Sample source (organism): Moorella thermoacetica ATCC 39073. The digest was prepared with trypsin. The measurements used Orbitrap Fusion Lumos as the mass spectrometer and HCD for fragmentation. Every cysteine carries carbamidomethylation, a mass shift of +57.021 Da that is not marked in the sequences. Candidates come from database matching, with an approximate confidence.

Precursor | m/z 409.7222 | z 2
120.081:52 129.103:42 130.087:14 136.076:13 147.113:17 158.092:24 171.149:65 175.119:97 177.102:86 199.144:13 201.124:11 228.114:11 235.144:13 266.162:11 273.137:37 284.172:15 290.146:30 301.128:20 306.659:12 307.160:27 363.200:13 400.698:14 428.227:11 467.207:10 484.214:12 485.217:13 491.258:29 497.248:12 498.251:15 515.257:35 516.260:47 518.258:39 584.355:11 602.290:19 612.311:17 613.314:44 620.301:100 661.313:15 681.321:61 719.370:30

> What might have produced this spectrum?
VVEQTSR
Match confidence: almost certain

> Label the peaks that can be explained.
158.092 y1-NH3; 171.149 a2; 175.119 y1; 199.144 b2; 363.200 y3; 491.258 y4; 602.290 y5-H2O; 620.301 y5; 719.370 y6

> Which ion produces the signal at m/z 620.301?
m/z 620.301 is identified as y5, representing the last 5 residues (EQTSR), charge 1+.

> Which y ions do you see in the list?
y1, y3, y4, y5 and y6.

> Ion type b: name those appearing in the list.
b2.

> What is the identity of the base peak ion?
m/z 620.301 is labelled y5, which refers to the last 5 residues (EQTSR), charge 1+.